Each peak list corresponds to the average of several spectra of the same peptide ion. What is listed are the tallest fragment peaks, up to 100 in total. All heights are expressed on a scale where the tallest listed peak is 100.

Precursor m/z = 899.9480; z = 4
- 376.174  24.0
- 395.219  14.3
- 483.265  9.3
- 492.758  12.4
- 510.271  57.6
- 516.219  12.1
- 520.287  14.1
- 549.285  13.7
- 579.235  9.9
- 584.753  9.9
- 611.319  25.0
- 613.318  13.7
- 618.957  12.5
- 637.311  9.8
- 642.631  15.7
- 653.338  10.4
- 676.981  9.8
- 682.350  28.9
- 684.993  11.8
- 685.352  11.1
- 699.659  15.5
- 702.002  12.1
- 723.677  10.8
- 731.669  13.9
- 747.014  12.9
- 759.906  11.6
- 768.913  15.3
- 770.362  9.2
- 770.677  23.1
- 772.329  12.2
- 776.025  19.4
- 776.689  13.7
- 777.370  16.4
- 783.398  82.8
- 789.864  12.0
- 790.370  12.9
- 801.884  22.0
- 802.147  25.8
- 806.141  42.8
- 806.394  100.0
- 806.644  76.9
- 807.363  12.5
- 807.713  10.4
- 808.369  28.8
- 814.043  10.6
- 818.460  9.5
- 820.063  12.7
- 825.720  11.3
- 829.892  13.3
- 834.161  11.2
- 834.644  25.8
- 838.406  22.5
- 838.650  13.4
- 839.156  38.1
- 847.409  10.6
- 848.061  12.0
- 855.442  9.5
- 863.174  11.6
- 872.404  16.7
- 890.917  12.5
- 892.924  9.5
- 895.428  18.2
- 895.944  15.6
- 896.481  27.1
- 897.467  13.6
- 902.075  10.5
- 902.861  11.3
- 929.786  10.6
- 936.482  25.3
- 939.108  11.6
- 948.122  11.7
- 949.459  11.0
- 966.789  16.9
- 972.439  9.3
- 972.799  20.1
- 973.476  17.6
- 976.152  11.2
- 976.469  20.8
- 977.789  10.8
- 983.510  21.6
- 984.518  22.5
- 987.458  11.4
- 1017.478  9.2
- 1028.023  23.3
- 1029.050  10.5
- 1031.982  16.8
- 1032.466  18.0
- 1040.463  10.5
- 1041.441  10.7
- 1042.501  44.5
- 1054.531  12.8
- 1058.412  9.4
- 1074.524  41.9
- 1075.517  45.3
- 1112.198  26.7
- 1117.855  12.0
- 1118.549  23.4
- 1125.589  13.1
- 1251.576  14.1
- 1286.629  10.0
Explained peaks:
510.271	y4+
611.319	y5+
682.350	y6+
783.398	y7+
896.481	y8+
983.510	y9+
1054.531	y10+
1125.589	y11+
768.913	y16++
685.352	y21+++
976.152	y29+++
1074.524	y32+++
806.141	y32++++
838.406	y33++++
863.174	y34++++
376.174	b3+
772.329	b14++
972.439	b29+++
395.219	y3-H2O+
483.265	y9-H2O++
759.906	y16-H2O++
653.338	b6-H2O+
895.428	precursor-H2O++++
806.394	y32++++ iso1
806.644	y32++++ iso2
838.650	y33++++ iso1
984.518	y9+ iso1
Shortlist:
- FVEPPTPMHPDSAHPSPVHPAATAAASLTATPTHR, fairly confident, 90%
Mods: none | Elemental formula: C159H242N46O48S | Share of listed intensity explained: 40% | Bond coverage: 14 of 34 | Order taken from the database: P4-T6, P7-H14, P15-H19, P20-A24, P32-R35

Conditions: Source organism: Zea mays. How were the ions fragmented? By CID.